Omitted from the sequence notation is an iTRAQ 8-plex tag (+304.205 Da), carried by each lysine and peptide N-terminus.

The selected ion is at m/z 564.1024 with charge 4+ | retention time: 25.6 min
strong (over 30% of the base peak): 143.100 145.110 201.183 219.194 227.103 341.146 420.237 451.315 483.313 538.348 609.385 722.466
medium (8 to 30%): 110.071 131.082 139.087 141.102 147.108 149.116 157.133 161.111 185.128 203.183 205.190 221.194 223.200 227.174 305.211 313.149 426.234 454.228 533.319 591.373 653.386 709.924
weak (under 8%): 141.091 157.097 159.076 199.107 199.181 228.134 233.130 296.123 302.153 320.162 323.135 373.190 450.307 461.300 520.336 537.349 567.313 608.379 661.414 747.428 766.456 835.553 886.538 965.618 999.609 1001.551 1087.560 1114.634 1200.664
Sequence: DLKPENLLLASK
Confidence: 99%
Calculated monoisotopic mass: 2252.3872 Da | Error: -3.0 ppm | Explained intensity: 50% | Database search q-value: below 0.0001 | Precursor neutral mass: 2252.380 Da
Explained peaks: {"305.211": "tag ion", "323.135": "internal-PEN-H2O", "341.146": "internal-PEN", "420.237": "b1", "451.315": "y1", "454.228": "internal-PENL", "483.313": "b3^2", "520.336": "y2-H2O", "533.319": "b2", "538.348": "y2", "567.313": "internal-PENLL", "591.373": "y3-H2O", "609.385": "y3", "653.386": "b6^2", "709.924": "b7^2", "722.466": "y4", "766.456": "b8^2", "835.553": "y5", "965.618": "b3"}

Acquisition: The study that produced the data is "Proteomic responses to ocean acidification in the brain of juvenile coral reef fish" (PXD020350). organism=Acanthochromis polyacanthus. Sample conditions: material: whole brain; time: juvenile, 5 weeks old; extract: protein, tryptic peptides, SCX fractionated; mixed channels: control and elevated CO2 (short-term, long-term, inter-generational) for sensitive and tolerant parental phenotypes. Peptides were produced with trypsin as the protease. Data were collected on Q Exactive HF.